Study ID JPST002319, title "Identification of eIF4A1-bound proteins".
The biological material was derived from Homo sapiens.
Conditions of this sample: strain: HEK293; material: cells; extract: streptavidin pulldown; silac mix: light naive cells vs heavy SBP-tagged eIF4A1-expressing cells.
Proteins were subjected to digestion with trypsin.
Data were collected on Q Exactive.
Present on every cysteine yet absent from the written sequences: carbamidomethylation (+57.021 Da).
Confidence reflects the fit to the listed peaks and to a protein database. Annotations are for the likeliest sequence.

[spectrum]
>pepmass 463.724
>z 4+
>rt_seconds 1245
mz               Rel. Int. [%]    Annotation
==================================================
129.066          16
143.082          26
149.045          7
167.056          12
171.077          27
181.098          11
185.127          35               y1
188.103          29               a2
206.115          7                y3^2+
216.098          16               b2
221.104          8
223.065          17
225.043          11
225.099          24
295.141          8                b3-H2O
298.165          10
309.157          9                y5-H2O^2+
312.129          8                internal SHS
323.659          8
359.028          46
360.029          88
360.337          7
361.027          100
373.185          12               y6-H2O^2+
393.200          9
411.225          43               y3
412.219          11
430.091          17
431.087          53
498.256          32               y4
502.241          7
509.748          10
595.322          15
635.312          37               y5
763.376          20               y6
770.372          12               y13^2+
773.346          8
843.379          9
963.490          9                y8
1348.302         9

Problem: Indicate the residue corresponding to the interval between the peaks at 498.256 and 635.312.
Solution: The peaks are 137.056 apart, matching histidine (H) with residue mass 137.059.

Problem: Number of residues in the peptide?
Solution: The peptide is 16 residues long.

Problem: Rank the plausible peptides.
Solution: NTPSQHSHSIQHSPER[Label:13C(6)15N(4)]
Posterior probability: 99%
Alternative assignments: n/a

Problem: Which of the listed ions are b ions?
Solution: b2.

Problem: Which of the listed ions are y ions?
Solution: y1, y3, y4, y5, y6, y8 and y13.

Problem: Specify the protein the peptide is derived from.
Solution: Bcl-2-associated transcription factor 1 (BCLAF1, Q9NYF8), residues 256 to 271.